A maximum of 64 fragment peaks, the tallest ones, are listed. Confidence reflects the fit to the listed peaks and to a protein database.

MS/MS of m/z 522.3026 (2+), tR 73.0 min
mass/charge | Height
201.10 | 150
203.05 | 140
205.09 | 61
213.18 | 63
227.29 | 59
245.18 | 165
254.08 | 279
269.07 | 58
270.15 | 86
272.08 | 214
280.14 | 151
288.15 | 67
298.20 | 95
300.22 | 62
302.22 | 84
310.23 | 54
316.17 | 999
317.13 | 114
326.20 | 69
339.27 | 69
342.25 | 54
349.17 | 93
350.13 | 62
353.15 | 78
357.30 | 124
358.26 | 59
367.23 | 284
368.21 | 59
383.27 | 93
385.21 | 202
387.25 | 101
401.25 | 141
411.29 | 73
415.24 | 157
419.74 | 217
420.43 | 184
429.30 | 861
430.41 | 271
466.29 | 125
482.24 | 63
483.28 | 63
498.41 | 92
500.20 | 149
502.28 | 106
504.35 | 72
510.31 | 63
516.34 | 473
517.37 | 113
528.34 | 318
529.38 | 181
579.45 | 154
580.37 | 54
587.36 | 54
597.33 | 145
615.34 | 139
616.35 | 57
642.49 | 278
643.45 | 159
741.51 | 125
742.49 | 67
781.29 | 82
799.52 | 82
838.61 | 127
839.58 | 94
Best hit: SDIIVSPSIL
Certainty: 99%
PTMs: none
Theoretical neutral mass: 1042.5910 Da
Cleavages seen: 4 of 9
Peptide ends: one end was not made by the enzyme
Ions assigned:
- y2, 245.18
- y5, 516.34
- b2, 203.05
- b3, 316.17
- b5, 528.34
- b8, 799.52
- y2-H2O, 227.29
- b3-H2O, 298.20
- b5-H2O, 510.31
- a3, 288.15
- a4, 401.25
- a6, 587.36
- y4 or b4, 429.30
- b6-H2O or y6-H2O, 597.33
- y6 or b6, 615.34
- y5 isotope, 517.37

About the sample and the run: The analysed material came from Arabidopsis thaliana. The sample: genotype: DCS5 overexpression (YFP tag); treatment: immunoprecipitation bait DCS5 (YFP tag). Enzyme used for proteolysis: trypsin. MS instrument: Orbitrap Fusion | fragmentation: HCD. MS2 resolution: low (0.5 m/z tolerance).